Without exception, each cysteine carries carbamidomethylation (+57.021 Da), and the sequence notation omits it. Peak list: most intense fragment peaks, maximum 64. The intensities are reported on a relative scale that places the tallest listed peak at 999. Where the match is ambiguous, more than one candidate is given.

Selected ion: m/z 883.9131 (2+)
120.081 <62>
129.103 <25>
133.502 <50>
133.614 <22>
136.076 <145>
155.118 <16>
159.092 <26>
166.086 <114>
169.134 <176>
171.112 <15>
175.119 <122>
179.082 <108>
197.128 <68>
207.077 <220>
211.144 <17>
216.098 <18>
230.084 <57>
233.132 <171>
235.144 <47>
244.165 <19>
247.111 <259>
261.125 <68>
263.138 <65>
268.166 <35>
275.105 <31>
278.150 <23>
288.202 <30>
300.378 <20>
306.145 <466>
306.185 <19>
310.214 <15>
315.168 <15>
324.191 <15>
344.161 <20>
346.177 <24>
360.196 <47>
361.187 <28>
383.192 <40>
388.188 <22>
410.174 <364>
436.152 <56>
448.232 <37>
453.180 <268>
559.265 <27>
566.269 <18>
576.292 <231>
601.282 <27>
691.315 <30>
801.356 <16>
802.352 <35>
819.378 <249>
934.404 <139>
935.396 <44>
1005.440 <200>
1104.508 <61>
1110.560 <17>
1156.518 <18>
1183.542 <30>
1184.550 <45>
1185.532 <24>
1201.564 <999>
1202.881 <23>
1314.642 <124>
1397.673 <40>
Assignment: [Carbamyl]-YVM[Oxidation]LPVADQDQCIR (85%); or other (15%)
Mods: carbamylation on the N-terminus and oxidation on M3
Calculated mass: 1765.8127 Da
Precursor mass error: -0.6 ppm
Matched intensity: 77%
Cleavages seen: 13 of 13
Taxon: Homo sapiens
Neutral mass: 1765.812 Da
Ion assignments:
1201.564,y10
306.145,b2
453.180,b3
247.111,internal VM[Oxidation]
819.378,y6
576.292,y4
207.077,b1
1005.440,y8
169.134,internal PV-CO
233.132,internal M[Oxidation]L-CO
136.076,Imm-Y
934.404,y7
1314.642,y11
175.119,y1
179.082,a1
261.125,internal M[Oxidation]L
197.128,internal PV
1104.508,y9
360.196,internal VM[Oxidation]L
1397.673,y12-CH4SO
383.192,internal PVAD
448.232,y3
802.352,y6-NH3
268.166,internal PVA
1183.542,y10-H2O
288.202,y2
691.315,y5
559.265,y4-NH3
601.282,y10^2
278.150,a2
566.269,b4
211.144,internal LP
310.214,internal LPV
171.112,internal VA

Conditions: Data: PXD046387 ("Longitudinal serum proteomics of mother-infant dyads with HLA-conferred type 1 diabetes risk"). The sample was taken from Homo sapiens. Serum diluted in 8 M urea, reduced (DTT), alkylated (IAA), trypsin digested, SepPak desalted; 500 ng on EASY-nLC 1200 with 40 cm C18 column, Q Exactive HF, data-dependent top-15 HCD. The digestion used trypsin. The peptide ions were fragmented by HCD; the mass spectrometer was Q Exactive HF.